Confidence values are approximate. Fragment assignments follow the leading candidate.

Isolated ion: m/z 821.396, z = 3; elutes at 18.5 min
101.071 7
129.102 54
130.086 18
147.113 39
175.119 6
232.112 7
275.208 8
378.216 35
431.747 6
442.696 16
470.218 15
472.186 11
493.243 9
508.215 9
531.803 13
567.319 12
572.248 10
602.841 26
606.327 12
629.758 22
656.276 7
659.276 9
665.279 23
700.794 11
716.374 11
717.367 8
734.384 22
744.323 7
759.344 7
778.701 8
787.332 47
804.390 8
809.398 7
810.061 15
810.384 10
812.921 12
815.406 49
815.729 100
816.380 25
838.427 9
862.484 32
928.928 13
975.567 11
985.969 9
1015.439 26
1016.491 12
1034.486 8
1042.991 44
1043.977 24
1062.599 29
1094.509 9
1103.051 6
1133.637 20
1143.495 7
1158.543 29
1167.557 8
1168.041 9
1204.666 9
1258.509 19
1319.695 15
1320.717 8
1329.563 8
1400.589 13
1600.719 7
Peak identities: 147.113 (y_1 +K), 275.208 (y_2 +K), 378.216 (y_3 +C), 493.243 (y_4 +D), 606.327 (y_5 +L), 734.384 (y_6 +Q), 862.484 (y_7 +K), 431.747 (y_7²⁺), 975.567 (y_8 +L), 1062.599 (y_9 +S), 531.803 (y_9²⁺), 1133.637 (y_10 +A), 567.319 (y_10²⁺), 1204.666 (y_11 +A), 602.841 (y_11²⁺), 1319.695 (y_12 +D), 838.427 (y_15²⁺ +PMQ), 659.276 (b_7), 787.332 (b_8 +Q), 442.696 (b_9²⁺ +P), 1015.439 (b_10 +M), 508.215 (b_10²⁺), 1143.495 (b_11 +Q), 572.248 (b_11²⁺), 1258.509 (b_12 +D), 629.758 (b_12²⁺), 1329.563 (b_13 +A), 665.279 (b_13²⁺), 1400.589 (b_14 +A), 700.794 (b_14²⁺), 744.323 (b_15²⁺ +S), 1600.719 (b_16 +L), 928.928 (b_18²⁺ +KQ), 1042.991 (b_20²⁺ +LD), 1094.509 (b_21²⁺ +C), 1158.543 (b_22²⁺ +K), 129.102 (y_1-H2O), 130.086 (y_1-NH3), 716.374 (y_6-H2O), 717.367 (y_6-NH3), 656.276 (b_13-H2O²⁺), 1034.486 (b_20-NH3²⁺), 759.344 (a_8), 815.406 (parent-H2O³⁺), 815.729 (parent-NH3³⁺), 232.112 (int. CK), 472.186 (int. PMQD), 101.071 (imm. Q)
Match: GGGSEDRQPMQDAASLKQLDCKK [confident]
PTMs: none
Chemical formula: C99H168N32O37S2
Monoisotopic mass: 2461.1690 Da
Cleavages seen: 16 of 22
Source protein: Uncharacterized protein (Amuc_1129, B2UR70)
Residues whose order the peaks leave open: G1-R7

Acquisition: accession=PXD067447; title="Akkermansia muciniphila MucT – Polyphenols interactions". Sample origin: Akkermansia muciniphila ATCC BAA-835. Recorded for this sample: strain: MucT (ATCC BAA-835); material: cells; medium: basal medium; treatment: vehicle control; time: 12 h. Proteolytic enzyme: trypsin. Instrument used: Orbitrap Exploris 480. Fragmentation used: HCD.